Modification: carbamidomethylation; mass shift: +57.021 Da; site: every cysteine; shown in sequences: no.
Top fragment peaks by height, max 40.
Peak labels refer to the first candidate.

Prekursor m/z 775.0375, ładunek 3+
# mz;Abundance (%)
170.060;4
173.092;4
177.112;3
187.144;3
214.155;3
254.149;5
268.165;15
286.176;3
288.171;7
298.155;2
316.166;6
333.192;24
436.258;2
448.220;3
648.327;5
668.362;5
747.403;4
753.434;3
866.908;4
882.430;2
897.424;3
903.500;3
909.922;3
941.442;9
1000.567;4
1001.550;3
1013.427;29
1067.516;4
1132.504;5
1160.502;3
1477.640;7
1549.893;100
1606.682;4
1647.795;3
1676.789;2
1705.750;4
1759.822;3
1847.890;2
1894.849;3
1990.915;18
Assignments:
mz,ion
333.19,y2 +WK
448.22,y3 +D
747.40,y6 +VTV
903.50,y8 +GV
173.09,b2 +AT
286.18,b3 +L
1013.43,b9
1160.50,b10 +F
1477.64,b13 +YPG
1990.92,b18
316.17,y2-NH3
268.17,b3-H2O
1132.50,a10
254.15,internal PGV
Putative peptide: ATLVCTITDFYPGVVTVDWK and a calcium ion in place of two protons (+37.947 Da), position not fixed by the fragments
Estimated probability: 90%
Other contenders: none in contention

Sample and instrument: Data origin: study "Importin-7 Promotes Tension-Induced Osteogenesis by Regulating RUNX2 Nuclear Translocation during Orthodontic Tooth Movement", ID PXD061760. This one is from Rattus norvegicus. Sample conditions: material: bone marrow mesenchymal stem cells (lysate); pull-down: anti-IPO7 antibody; extract: immunoprecipitate. Enzyme used for proteolysis: trypsin. Mass spectrometer: Q Exactive. The software merged each recognised isotope cluster into one peak at charge 1.